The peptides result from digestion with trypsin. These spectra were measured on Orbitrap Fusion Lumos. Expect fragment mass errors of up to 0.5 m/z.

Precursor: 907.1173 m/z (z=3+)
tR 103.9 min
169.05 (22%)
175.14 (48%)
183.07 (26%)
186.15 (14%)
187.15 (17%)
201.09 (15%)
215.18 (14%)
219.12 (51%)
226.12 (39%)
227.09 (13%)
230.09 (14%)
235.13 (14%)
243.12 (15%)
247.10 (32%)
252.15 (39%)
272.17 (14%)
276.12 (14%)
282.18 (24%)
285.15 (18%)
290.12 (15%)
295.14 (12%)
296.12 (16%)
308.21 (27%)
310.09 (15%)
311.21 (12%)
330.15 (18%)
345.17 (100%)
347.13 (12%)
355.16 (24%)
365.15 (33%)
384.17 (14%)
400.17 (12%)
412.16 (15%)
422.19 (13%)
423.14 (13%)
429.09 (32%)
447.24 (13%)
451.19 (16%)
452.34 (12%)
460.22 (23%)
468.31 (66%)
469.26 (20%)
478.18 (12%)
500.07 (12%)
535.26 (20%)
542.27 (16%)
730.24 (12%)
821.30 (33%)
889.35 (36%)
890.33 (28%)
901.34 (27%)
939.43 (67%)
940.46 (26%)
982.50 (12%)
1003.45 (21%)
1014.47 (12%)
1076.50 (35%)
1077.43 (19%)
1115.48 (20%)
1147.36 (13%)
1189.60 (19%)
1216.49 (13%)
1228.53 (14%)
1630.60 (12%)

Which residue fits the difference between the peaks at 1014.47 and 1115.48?
The gap is 101.01, which matches threonine (T), residue mass 101.05.

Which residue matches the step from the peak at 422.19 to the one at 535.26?
Subtraction gives 113.07, which matches the residue mass of leucine or isoleucine (L/I) (113.08).

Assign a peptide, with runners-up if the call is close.
GIHNLSQAPQEGC[Carbamidomethyl]VLTIGNFDGVHR
Chance of being right: 0.99

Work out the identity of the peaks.
468.31 y4
175.14 y1
821.30 b8
308.21 b3
535.26 b5
1115.48 y10
469.26 y4 iso1
451.19 y4-NH3 or y8 2+
290.12 b3-H2O
1228.53 y11
422.19 b4
1014.47 y9
295.14 y2-NH3
730.24 y6

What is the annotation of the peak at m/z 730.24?
What appears at m/z 730.24 is y6, namely the last 6 residues (FDGVHR), charge 1+.

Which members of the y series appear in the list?
y1, y4, y6, y9, y10 and y11.

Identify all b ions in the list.
b3, b4, b5 and b8.